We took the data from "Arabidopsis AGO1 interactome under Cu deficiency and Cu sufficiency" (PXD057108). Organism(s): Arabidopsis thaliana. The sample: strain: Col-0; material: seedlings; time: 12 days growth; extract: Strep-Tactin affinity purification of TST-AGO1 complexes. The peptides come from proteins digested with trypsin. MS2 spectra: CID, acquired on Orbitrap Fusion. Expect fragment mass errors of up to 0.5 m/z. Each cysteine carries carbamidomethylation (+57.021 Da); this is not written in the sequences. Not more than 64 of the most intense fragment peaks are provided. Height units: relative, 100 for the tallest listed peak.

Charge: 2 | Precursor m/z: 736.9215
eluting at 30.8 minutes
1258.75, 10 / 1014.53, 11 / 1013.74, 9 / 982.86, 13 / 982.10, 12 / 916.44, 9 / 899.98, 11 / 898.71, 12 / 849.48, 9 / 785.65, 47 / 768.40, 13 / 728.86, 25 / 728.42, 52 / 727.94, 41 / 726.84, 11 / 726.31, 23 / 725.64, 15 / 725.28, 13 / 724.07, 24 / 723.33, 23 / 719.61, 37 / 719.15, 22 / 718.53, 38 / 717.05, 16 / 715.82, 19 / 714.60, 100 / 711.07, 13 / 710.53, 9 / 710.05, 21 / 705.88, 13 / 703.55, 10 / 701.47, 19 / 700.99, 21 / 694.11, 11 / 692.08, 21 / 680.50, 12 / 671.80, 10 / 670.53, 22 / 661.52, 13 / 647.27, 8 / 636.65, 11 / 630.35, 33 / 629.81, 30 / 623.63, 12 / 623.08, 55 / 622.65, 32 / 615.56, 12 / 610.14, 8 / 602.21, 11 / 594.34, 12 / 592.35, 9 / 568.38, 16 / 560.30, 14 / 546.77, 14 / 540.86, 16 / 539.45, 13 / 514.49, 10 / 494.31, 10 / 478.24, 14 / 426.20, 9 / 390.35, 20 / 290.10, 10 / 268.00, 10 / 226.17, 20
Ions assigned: 390.35 y4; 714.60 y7; 785.65 y8; 898.71 y9; 1013.74 y10; 1258.75 y13; 630.35 y13²⁺; 680.50 y14²⁺; 670.53 b7-H2O; 727.94 precursor-H2O²⁺
Proposed peptide: ITASSDLAPVKGSVK, 99%
PTMs: none
Calculated monoisotopic mass: 1471.8246 Da
Mass error: +2.6 ppm
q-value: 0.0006
Order taken from the database: A3-S5, P9-K11, G12-K15